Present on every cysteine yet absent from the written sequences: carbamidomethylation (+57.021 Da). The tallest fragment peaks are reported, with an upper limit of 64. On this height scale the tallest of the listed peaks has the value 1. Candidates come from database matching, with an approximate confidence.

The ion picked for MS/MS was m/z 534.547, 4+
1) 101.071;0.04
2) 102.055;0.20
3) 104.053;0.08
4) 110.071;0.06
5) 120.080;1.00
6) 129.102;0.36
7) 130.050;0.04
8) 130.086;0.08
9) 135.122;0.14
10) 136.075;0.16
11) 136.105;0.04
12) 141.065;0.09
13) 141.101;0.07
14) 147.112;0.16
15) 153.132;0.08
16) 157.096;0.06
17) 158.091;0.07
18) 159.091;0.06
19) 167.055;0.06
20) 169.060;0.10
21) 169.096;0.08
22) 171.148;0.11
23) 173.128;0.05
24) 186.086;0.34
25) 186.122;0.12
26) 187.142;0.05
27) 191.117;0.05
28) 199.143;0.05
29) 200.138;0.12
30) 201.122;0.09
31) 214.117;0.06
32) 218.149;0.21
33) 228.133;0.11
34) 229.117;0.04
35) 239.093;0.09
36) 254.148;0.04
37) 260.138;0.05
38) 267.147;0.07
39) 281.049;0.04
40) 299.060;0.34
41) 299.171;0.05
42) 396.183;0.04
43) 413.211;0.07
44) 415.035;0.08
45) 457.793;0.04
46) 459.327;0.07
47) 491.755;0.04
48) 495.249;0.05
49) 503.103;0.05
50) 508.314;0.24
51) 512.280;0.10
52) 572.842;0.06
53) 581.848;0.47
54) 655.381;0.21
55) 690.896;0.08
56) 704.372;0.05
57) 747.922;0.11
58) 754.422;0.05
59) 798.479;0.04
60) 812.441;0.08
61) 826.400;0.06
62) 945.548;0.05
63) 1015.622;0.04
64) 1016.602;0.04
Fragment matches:
ion	m/z
y1 +K	147.112
y2 +A	218.149
y4 +IK	459.327
y8^2	457.793
y9 +T	1015.622
y9^2	508.314
y10^2 +F	581.848
y11^2 +F	655.381
y12^2 +A	690.896
y13^2 +N	747.922
y14^2 +E	812.441
b2 +AN	186.086
b3 +I	299.171
b4 +N	413.211
b5 +V	512.280
b8 +ENA	826.400
y1-18	129.102
y1-17	130.086
y2-18	200.138
y2-17	201.122
y10-18^2	572.842
b2-17	169.060
b4-17	396.183
b5-17	495.249
a2	158.091
internal NV-28	186.122
internal NV	214.117
internal NI	228.133
internal VE	229.117
Imm-E	102.055
Imm-F	120.080
Proposed sequence: ANINVENAFFTLARDIKAK
Chance of being right: 0.99
Modifications: none; Molecular formula: C96H155N27O28; Share of listed intensity explained: 67%; Bond coverage: 13 of 18; Taxon: Homo sapiens; Residues whose order the peaks leave open: A1-N2, L12-D15, I16-K17

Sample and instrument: The sample was taken from Homo sapiens. Proteolytic enzyme: trypsin. Fragment ions were generated by HCD.